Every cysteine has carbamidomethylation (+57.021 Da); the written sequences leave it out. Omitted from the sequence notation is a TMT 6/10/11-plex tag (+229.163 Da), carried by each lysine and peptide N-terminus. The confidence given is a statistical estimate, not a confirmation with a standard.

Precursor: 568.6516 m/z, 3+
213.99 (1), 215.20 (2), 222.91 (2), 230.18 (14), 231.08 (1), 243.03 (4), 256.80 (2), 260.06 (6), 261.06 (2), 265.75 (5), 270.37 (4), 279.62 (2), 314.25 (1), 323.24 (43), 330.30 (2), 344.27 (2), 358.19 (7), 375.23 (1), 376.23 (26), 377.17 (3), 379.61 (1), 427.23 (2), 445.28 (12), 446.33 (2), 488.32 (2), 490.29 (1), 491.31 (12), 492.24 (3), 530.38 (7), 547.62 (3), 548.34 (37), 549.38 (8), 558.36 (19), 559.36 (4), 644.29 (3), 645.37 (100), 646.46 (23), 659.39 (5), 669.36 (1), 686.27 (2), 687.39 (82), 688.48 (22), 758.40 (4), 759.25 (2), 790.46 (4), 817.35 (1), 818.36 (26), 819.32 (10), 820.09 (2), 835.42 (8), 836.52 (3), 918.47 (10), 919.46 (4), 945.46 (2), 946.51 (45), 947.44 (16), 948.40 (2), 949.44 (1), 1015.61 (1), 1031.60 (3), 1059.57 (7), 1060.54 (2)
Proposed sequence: QSIEMQLPGDK
Match confidence: 99%
Mods: only the fixed ones | Theoretical neutral mass: 1702.9330 Da | Bonds covered: 10 of 10 | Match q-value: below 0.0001
Interpreted peaks:
645.37	y4
687.39	b4
946.51	b6
323.24	y4++
548.34	y3
818.36	b5
376.23	y1
646.46	y4 iso1
688.48	b4 iso1
558.36	b3
947.44	b6 iso1
445.28	b2
491.31	y2
918.47	a6
819.32	b5 iso1
549.38	y3 iso1
358.19	b1
1059.57	b7
659.39	a4
758.40	y5
559.36	b3 iso1
377.17	y1 iso1
492.24	y2 iso1
330.30	a1
1060.54	b7 iso1
446.33	b2 iso1
759.25	y5 iso1

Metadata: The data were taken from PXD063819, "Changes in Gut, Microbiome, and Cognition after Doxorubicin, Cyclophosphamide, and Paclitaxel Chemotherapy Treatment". The origin of the sample is Mus musculus. The proteins were cleaved with trypsin. Data were collected on Orbitrap Eclipse. Expect fragment mass errors of up to 0.5 m/z.